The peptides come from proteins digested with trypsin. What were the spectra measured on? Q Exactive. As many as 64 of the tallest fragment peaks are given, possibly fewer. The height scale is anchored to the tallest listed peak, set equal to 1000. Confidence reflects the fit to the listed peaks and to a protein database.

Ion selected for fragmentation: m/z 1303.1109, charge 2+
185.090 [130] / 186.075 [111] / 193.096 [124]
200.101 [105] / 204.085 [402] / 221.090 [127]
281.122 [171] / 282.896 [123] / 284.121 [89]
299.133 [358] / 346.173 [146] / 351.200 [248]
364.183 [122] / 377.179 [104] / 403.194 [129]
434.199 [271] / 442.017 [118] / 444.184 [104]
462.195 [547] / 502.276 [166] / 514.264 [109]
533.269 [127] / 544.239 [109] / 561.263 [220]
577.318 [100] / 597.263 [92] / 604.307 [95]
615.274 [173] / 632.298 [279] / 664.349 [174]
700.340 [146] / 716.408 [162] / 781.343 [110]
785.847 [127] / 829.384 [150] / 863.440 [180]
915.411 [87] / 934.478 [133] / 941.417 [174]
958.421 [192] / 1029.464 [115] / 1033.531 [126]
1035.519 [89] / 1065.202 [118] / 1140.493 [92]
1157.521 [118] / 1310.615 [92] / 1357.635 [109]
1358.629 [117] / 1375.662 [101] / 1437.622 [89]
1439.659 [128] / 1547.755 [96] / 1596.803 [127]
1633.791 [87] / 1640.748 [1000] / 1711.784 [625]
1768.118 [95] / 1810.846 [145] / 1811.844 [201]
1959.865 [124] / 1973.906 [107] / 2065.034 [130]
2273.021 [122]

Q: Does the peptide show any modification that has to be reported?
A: No, none.

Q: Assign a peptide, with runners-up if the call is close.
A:
  GYIPSNYVAPADSIQAEEWYFGK (confidence 98%)

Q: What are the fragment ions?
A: a2 193.096, b2 221.090, int PSN-H2O 281.122, int PAD 284.121, int PSN 299.133, y3 351.200, int NYV 377.179, int PSNY 462.195, y4 514.264, int PSNYV 561.263, a6 604.307, b6-NH3 615.274, b6 632.298, y5 700.340, y6 829.384, y7 958.421, y8 1029.464, y9-NH3 1140.493, y9 1157.521, y11 1357.635, y11 iso1 1358.629, y14 1640.748, y15 1711.784, y16 1810.846, y16 iso1 1811.844, y17 1973.906

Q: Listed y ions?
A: y3, y4, y5, y6, y7, y8, y9, y11, y14, y15, y16 and y17.

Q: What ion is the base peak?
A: It is y14 at m/z 1640.748: the last 14 residues (PADSIQAEEWYFGK), charge 1+.

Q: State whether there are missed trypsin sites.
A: None.